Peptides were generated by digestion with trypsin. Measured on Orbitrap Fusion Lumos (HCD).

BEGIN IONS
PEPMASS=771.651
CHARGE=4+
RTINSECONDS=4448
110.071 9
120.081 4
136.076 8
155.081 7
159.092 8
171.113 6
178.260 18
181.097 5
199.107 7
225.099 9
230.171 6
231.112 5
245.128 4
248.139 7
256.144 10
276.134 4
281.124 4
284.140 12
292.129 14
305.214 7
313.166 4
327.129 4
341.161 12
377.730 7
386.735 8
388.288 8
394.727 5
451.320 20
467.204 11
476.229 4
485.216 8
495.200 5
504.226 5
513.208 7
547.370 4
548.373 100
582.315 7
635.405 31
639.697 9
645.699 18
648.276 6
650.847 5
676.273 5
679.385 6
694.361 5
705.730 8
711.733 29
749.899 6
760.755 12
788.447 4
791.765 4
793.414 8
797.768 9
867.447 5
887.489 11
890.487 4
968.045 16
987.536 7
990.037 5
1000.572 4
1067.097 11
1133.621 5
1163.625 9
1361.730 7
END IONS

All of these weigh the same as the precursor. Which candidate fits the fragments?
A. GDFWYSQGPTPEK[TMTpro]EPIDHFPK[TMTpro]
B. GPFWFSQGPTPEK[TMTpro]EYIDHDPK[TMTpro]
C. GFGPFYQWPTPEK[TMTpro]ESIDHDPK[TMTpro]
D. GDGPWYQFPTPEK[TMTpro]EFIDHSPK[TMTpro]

The answer is D. Matched b and y fragment ions: 2 for A, 4 for B, 2 for C and 15 for D.

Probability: 99%
Fragment assignments:
ion	m/z
immonium H	110.071
immonium F	120.081
immonium Y	136.076
int GP	155.081
immonium W	159.092
int PT-CO	171.113
int PT-H2O	181.097
int PT	199.107
int HS	225.099
int FP	245.128
int QF-CO	248.139
int PW-CO	256.144
int QF	276.134
int PW	284.140
int YQ	292.129
intact tag	305.214
b4	327.129
int GPW	341.161
y4-H2O++	377.730
y4++	386.735
y1	451.320
a5	485.216
b5-H2O	495.200
int GPWY	504.226
b5	513.208
y2	548.373
y3	635.405
y11+++	645.699
a6	648.276
b6	676.273
y12+++	679.385
y13+++	711.733
y14+++	760.755
int PEK[TMTpro]E	788.447
y5	887.489
y11++	968.045
y6	1000.572
y13++	1067.097